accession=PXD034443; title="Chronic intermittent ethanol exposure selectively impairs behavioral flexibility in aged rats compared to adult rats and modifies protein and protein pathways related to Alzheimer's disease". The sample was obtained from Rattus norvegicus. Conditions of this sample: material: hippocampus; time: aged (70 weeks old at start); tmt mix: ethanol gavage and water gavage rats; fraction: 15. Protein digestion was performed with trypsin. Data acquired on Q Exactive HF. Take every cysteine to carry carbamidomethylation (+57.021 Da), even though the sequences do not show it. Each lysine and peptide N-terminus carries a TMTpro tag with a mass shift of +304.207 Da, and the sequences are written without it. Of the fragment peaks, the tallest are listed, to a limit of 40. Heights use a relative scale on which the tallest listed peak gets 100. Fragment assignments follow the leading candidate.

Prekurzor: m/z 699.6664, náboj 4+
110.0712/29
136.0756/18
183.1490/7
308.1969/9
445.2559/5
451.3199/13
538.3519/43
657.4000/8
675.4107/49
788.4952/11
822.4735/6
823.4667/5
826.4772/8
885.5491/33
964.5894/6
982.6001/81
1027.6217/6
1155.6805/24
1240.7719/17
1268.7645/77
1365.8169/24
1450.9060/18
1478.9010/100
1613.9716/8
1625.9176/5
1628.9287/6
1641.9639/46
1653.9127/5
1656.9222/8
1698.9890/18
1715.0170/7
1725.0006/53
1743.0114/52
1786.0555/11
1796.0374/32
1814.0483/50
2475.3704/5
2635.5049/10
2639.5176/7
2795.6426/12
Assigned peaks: y1 +K 451.3199 | y2 +S 538.3519 | y3 +H 675.4107 | y4 +L 788.4952 | y5 +P 885.5491 | y6 +P 982.6001 | b6 1027.6217 | b7 +Q 1155.6805 | b8 +L 1268.7645 | b9 +P 1365.8169 | b10 +I 1478.9010 | b11 +Y 1641.9639 | b12 +T 1743.0114 | b13 +A 1814.0483 | y3-H2O 657.4000 | y6-H2O 964.5894 | b12-H2O 1725.0006 | b13-H2O 1796.0374 | a8 1240.7719 | a10 1450.9060 | a11 1613.9716 | a12 1715.0170 | a13 1786.0555 | precursor 2795.6426 | int. PPL 308.1969 | int. PPLH 445.2559 | Imm-H 110.0712 | Imm-Y 136.0756
Best hit: QLVRPEQLPIYTAPPLHSK
Probability: 0.99
Alternative assignments: n/a
Mods: only the fixed ones; Formula: C117[13C]14H213N29[15N]4O33; Calculated monoisotopic mass: 2794.6355 Da; Intensity explained: 90%